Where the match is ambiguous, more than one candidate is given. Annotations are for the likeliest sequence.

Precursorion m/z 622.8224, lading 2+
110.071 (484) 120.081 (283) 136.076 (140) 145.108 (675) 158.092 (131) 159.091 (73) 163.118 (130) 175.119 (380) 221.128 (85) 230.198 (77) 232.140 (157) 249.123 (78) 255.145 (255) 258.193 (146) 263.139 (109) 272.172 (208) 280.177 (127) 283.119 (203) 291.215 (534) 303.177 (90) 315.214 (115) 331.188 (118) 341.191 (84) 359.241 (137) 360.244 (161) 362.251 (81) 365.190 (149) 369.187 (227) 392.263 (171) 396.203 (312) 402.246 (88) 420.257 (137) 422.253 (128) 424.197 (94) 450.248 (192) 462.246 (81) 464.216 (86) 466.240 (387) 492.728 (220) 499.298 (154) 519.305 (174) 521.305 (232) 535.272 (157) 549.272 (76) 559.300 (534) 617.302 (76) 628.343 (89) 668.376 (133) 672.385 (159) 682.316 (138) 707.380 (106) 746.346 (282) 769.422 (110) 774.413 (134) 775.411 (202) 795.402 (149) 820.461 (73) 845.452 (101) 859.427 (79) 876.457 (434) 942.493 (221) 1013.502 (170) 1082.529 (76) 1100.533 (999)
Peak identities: tag ion at 145.108, y4 at 466.240, y1 at 175.119, Imm-F at 120.081, b3 at 450.248, b8 at 1013.502, b1 at 232.140, y7 at 795.402, y6 at 682.316, y1-NH3 at 158.092, a3 at 422.253, b2 at 303.177
Likeliest peptide: (+144.10)-SAFLTDSFGR
Confidence: confident, 99%
Mods: an iTRAQ 4-plex tag on the N-terminus
Formula: C53[13C]3H85N14[15N]O17
Calculated mass: 1243.6319 Da
Precursor mass error: -1.3 ppm
Share of listed intensity explained: 23%
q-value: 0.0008
Taxon: Mus musculus
Cleavage: one end was not made by the enzyme
Residues the ladder does not order: T5-D6, S7-F8

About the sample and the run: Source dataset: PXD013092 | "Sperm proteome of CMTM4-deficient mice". Sample species: Mus musculus. Recorded for this sample: material: sperm; itraq mix: Cmtm4 knockout and wild type. Proteins were subjected to digestion with trypsin. Spectra were acquired on Q Exactive.